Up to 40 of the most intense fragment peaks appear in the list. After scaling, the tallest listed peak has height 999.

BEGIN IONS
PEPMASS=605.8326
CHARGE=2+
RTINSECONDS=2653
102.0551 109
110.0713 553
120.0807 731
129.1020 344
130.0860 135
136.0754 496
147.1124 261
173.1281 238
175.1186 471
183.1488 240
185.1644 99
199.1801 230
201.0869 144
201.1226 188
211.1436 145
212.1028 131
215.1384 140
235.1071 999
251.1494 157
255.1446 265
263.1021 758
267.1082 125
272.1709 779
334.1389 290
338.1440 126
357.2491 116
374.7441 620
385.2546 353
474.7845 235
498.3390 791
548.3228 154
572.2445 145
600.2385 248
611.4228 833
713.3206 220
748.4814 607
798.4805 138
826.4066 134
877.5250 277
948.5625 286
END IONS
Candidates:
* DFAEHLLIPR, near certain, 99%
Molecular formula: C56H87N15O15
Theoretical neutral mass: 1209.6506 Da
Explained intensity: 81%
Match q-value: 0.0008
Residues the ladder does not order: none
Peak assignments:
102.06	immonium E
110.07	immonium H
120.08	immonium F
175.12	y1
183.15	internal IP-28
201.09	internal AE
211.14	internal IP
235.11	a2
251.15	internal HL
255.14	y2-17
263.10	b2
267.11	internal EH
272.17	y2
334.14	b3
338.14	internal AEH
374.74	y6(2+)
385.25	y3
474.78	y8(2+)
498.34	y4
548.32	y9(2+)
572.24	a5
600.24	b5
611.42	y5
713.32	b6
748.48	y6
826.41	b7
877.53	y7
948.56	y8

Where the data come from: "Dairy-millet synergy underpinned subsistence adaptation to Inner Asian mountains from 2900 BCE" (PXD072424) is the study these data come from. Source species: Homo sapiens. Digest: trypsin. Spectra from Q Exactive HF.